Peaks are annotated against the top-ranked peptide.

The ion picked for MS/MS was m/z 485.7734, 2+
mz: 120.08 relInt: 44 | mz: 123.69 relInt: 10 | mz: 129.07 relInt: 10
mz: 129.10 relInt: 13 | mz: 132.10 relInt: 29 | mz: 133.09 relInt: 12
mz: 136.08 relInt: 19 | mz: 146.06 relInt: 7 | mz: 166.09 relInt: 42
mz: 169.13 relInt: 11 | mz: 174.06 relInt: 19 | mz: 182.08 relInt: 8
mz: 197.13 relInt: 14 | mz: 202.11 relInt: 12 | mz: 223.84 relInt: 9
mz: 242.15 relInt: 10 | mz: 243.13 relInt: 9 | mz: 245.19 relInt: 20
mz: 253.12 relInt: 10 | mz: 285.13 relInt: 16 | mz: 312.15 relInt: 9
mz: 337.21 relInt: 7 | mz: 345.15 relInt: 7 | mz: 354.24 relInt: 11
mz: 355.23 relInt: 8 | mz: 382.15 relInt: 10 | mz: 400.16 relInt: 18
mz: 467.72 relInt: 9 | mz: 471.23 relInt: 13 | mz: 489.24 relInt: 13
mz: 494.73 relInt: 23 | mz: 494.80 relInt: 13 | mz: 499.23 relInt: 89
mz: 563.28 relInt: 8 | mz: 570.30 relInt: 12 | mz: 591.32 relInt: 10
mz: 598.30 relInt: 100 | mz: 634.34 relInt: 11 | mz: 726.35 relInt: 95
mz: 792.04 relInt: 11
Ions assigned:
- 132.10: y1
- 245.19: y2
- 285.13: b2
- 400.16: b3
- 499.23: b4
- 598.30: b5
- 726.35: b6
- 355.23: y3-H2O
- 382.15: b3-H2O
- 471.23: a4
- 570.30: a5
- 242.15: internal QL
Best hit: HFDVVQLL
How sure: secure
Not ruled out: none
PTMs: none
Theoretical neutral mass: 969.5284 Da
Bonds covered: 6 of 7
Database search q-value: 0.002
Protein: Ankyrin repeat and KH domain-containing protein 1 (ANKHD1, Q8IWZ3)
Residues: 1337-1344
Organism: Homo sapiens
Neutral mass: 969.532 Da

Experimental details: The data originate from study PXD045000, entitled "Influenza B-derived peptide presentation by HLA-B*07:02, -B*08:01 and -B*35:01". The sample was obtained from Homo sapiens. Recorded for this sample: strain: C1R.B*35:01; material: B-lymphoblastoid cells; genotype: transfected with HLA-B*35:01; treatment: uninfected; extract: HLA class I peptides immunopurified with W6/32 antibody; fraction: pool 8. These are peptides measured without any protease digest. Mass spectrometer used: Q Exactive.